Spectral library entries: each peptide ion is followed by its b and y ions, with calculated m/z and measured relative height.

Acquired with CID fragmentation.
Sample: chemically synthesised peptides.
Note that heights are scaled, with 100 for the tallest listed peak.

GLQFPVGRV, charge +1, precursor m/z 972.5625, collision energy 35
446.240 (13.3) b4; 527.330 (26.7) y5; 642.361 (13.3) b6; 674.398 (26.7) y6
699.382 (6.7) b7; 802.457 (6.7) y7; 855.484 (100.0) b8; 915.541 (13.3) y8

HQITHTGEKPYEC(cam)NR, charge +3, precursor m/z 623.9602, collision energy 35
240.632 (2.0) b4²⁺; 266.125 (12.0) b2; 359.685 (2.0) b6²⁺; 379.209 (6.0) b3
388.196 (1.0) b7²⁺; 419.679 (11.0) y6²⁺; 449.193 (7.0) y3; 452.717 (18.0) b8²⁺
480.257 (3.0) b4; 483.727 (12.0) y7²⁺; 516.765 (47.0) b9²⁺; 565.291 (3.0) b10²⁺
576.759 (6.0) y9²⁺; 578.235 (15.0) y4; 695.812 (5.0) y11²⁺; 711.344 (6.0) b12²⁺
718.363 (3.0) b6; 741.298 (7.0) y5; 746.336 (29.0) y12²⁺; 775.385 (2.0) b7
791.359 (1.0) b13²⁺; 802.878 (100.0) y13²⁺; 838.351 (97.0) y6; 848.381 (2.0) b14²⁺
866.907 (60.0) y14²⁺; 904.427 (13.0) b8; 966.446 (5.0) y7; 1032.522 (5.0) b9
1152.510 (3.0) y9; 1253.558 (1.0) y10

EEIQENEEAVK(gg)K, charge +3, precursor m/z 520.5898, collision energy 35
195.129 (1.0) y2²⁺; 244.663 (2.0) y3²⁺; 259.092 (1.0) b2; 280.182 (3.0) y4²⁺
344.703 (2.0) y5²⁺; 372.177 (2.0) b3; 389.251 (8.0) y2; 409.224 (2.0) y6²⁺
466.246 (30.0) y7²⁺; 488.319 (9.0) y3; 500.235 (1.0) b4; 530.767 (56.0) y8²⁺
559.356 (10.0) y4; 594.796 (100.0) y9²⁺; 651.338 (26.0) y10²⁺; 688.399 (4.0) y5
707.328 (1.0) b11²⁺

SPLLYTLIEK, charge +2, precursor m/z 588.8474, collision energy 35
185.092 (2.0) b2; 276.155 (2.0) y2; 298.176 (20.0) b3; 383.721 (10.0) y6²⁺
389.239 (5.0) y3; 411.260 (20.0) b4; 496.805 (7.0) y8²⁺; 502.324 (7.0) y4
545.331 (13.0) y9²⁺; 574.324 (8.0) b5; 603.371 (20.0) y5; 675.371 (3.0) b6
766.435 (100.0) y6; 788.455 (3.0) b7; 879.519 (39.0) y7; 901.539 (3.0) b8
992.603 (17.0) y8; 1030.582 (3.0) b9

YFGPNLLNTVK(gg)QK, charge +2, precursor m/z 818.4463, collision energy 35
275.171 (6.0) y2; 311.139 (5.0) b2; 368.160 (3.0) b3; 416.238 (1.0) y6²⁺
465.213 (2.0) b4; 517.309 (53.0) y3; 529.322 (5.0) y8²⁺; 579.256 (4.0) b5
586.343 (2.0) y9²⁺; 616.378 (20.0) y4; 634.870 (62.0) y10²⁺; 663.380 (100.0) y11²⁺
681.364 (12.0) b11²⁺; 692.340 (18.0) b6; 717.425 (30.0) y5; 736.915 (25.0) y12²⁺
745.394 (4.0) b12²⁺; 805.424 (12.0) b7; 831.468 (72.0) y6; 919.467 (5.0) b8
944.552 (68.0) y7; 1020.515 (2.0) b9; 1057.636 (19.0) y8; 1119.583 (8.0) b10
1171.679 (4.0) y9; 1268.732 (6.0) y10; 1325.754 (15.0) y11; 1361.721 (11.0) b11
1489.780 (5.0) b12

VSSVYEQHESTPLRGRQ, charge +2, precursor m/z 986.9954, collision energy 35
360.199 (4.0) y3; 457.762 (1.0) y8²⁺; 530.241 (2.0) b9²⁺; 590.813 (5.0) y10²⁺
624.281 (3.0) b11²⁺; 629.384 (2.0) y5; 654.842 (22.0) y11²⁺; 665.314 (1.0) b6
719.363 (3.0) y12²⁺; 726.437 (9.0) y6; 793.373 (3.0) b7; 800.895 (4.0) y13²⁺
807.400 (2.0) b14²⁺; 827.485 (3.0) y7; 835.910 (2.0) b15²⁺; 850.429 (4.0) y14²⁺
893.945 (5.0) y15²⁺; 914.517 (100.0) y8; 930.432 (8.0) b8; 937.461 (2.0) y16²⁺
1043.559 (2.0) y9; 1059.474 (22.0) b9; 1146.506 (6.0) b10; 1180.618 (2.0) y10
1247.554 (4.0) b11; 1457.691 (2.0) b13; 1613.792 (4.0) b14; 1670.813 (1.0) b15

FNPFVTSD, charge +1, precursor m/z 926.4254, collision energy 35
359.171 (2.0) b3; 421.193 (2.0) y4; 506.240 (7.0) b4; 605.308 (60.0) b5
665.314 (100.0) y6; 706.356 (30.0) b6; 779.357 (8.0) y7; 793.388 (25.0) b7

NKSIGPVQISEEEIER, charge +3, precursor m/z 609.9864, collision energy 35
175.119 (2.0) y1; 209.126 (2.0) y3²⁺; 243.145 (8.0) b2; 299.171 (4.0) b6²⁺
304.162 (16.0) y2; 330.177 (4.0) b3; 338.169 (1.0) y5²⁺; 348.706 (10.0) b7²⁺
402.690 (2.0) y6²⁺; 412.735 (42.0) b8²⁺; 417.246 (20.0) y3; 443.261 (25.0) b4
446.206 (23.0) y7²⁺; 469.277 (39.0) b9²⁺; 500.283 (11.0) b5; 502.748 (40.0) y8²⁺
512.793 (29.0) b10²⁺; 546.288 (26.0) y4; 566.778 (41.0) y9²⁺; 577.314 (39.0) b11²⁺
597.336 (2.0) b6; 616.312 (1.0) y10²⁺; 641.836 (20.0) b12²⁺; 664.838 (13.0) y11²⁺
675.331 (45.0) y5; 693.349 (62.0) y12²⁺; 696.404 (30.0) b7; 706.357 (19.0) b13²⁺
749.891 (12.0) y13²⁺; 762.899 (26.0) b14²⁺; 793.407 (20.0) y14²⁺; 804.373 (47.0) y6
824.462 (45.0) b8; 827.420 (23.0) b15²⁺; 857.455 (3.0) y15²⁺; 891.405 (100.0) y7
937.547 (13.0) b9; 1004.490 (38.0) y8; 1024.579 (3.0) b10; 1132.548 (5.0) y9

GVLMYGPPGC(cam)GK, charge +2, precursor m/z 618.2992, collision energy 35
204.134 (2.0) y2; 270.181 (17.0) b3; 308.150 (2.0) y6²⁺; 364.165 (2.0) y3
401.222 (13.0) b4; 418.192 (2.0) y8²⁺; 421.186 (5.0) y4; 483.712 (10.0) y9²⁺
518.239 (8.0) y5; 540.254 (33.0) y10²⁺; 564.285 (53.0) b5; 589.788 (1.0) y11²⁺
672.313 (100.0) y7; 718.359 (3.0) b7; 815.412 (2.0) b8; 835.377 (68.0) y8
872.433 (2.0) b9; 966.417 (24.0) y9; 1032.464 (7.0) b10; 1079.501 (3.0) y10
1089.486 (2.0) b11

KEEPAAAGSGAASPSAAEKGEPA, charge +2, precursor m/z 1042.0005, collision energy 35
387.187 (2.0) b3; 501.267 (3.0) y5; 555.277 (2.0) b5; 626.314 (3.0) b6
630.309 (2.0) y6; 697.352 (7.0) b7; 701.346 (3.0) y7; 754.373 (2.0) b8
772.384 (2.0) y8; 791.871 (1.0) b18²⁺; 841.405 (3.0) b9; 848.910 (3.0) y20²⁺
855.918 (2.0) b19²⁺; 884.429 (7.0) b20²⁺; 898.427 (2.0) b10; 913.432 (2.0) y21²⁺
948.950 (100.0) b21²⁺; 956.468 (12.0) y10; 969.464 (5.0) b11; 997.477 (4.0) b22²⁺
1114.537 (4.0) y12; 1127.533 (16.0) b13; 1185.575 (2.0) y13; 1242.596 (4.0) y14
1311.618 (3.0) b15; 1329.628 (2.0) y15; 1382.655 (5.0) b16; 1386.650 (9.0) y16
1453.692 (6.0) b17; 1457.687 (7.0) y17; 1528.724 (3.0) y18; 1582.734 (7.0) b18
1696.814 (7.0) y20; 1896.893 (2.0) b21